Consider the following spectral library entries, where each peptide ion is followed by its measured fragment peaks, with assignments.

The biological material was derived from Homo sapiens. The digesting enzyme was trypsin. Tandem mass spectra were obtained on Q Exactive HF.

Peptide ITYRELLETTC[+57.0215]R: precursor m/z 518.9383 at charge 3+
(102.056,18) <Imm-E>
(110.072,5)
(129.103,26)
(130.065,5)
(130.086,10)
(133.043,5) <Imm-C(cam)>
(134.632,6)
(136.076,70) <Imm-Y>
(138.408,5)
(142.123,7)
(147.113,22)
(159.092,33)
(175.119,25) <y1>
(187.144,27) <a2>
(213.087,5)
(215.139,9) <b2>
(223.108,10)
(226.154,5)
(233.128,15)
(237.122,6)
(261.140,5)
(303.145,5)
(305.972,9)
(310.176,16)
(318.123,7) <y2-NH3>
(323.171,8) <b5-H2O^2>
(335.148,15) <y2>
(340.174,6)
(374.720,38)
(390.163,7)
(397.208,37)
(434.202,8)
(436.196,31) <y3>
(452.215,32)
(469.241,46)
(482.278,5)
(510.291,19)
(537.247,58) <y4>
(550.264,5) <int(TYRE)>
(566.298,9)
(635.350,8) <a5>
(648.275,8) <y5-H2O>
(661.826,7) <y10-H2O^2>
(663.345,31) <b5>
(666.289,51) <y5>
(670.834,75) <y10^2>
(696.373,19)
(699.355,4)
(699.841,5)
(712.345,21) <y11-H2O^2>
(721.361,100) <y11^2>
(721.496,8)
(729.348,5)
(730.369,5)
(748.435,25) <a6>
(776.431,46) <b6>
(779.371,22) <y6>
(825.413,17)
(858.402,8)
(861.508,6)
(889.515,7) <b7>
(905.474,9)
(906.461,5)
(1021.481,6)
Match confidence: 99%

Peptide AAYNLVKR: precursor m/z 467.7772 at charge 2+
(110.072,10)
(112.087,4) <Imm-R-NH3>
(115.087,31) <a2>
(116.071,3)
(120.081,11)
(122.559,2)
(125.108,4)
(126.091,5)
(129.102,48)
(130.086,11)
(136.076,100) <Imm-Y>
(137.529,2)
(143.082,15) <b2>
(146.064,3)
(147.113,5)
(171.113,21)
(175.119,46) <y1>
(181.096,3)
(185.164,3)
(207.114,6)
(228.135,3) <int(NL)>
(233.094,3)
(245.140,3)
(255.146,3)
(273.132,5)
(278.113,10) <int(YN)>
(303.214,10) <y2>
(315.208,6) <y5^2>
(391.197,4) <int(YNL)>
(396.741,15) <y6^2>
(401.364,3)
(402.283,22) <y3>
(416.260,14)
(432.259,6) <y7^2>
(515.364,28) <y4>
(531.286,4)
(595.523,3)
(612.383,18) <y5-NH3>
(618.332,3)
(629.409,43) <y5>
(632.335,32) <b6>
(640.370,4)
(672.363,11)
(693.368,3)
(717.401,3)
(718.406,3)
(728.376,3)
(764.398,3)
(775.445,11) <y6-NH3>
(792.469,34) <y6>
(802.446,3)
(863.505,4) <y7>
Match confidence: 99%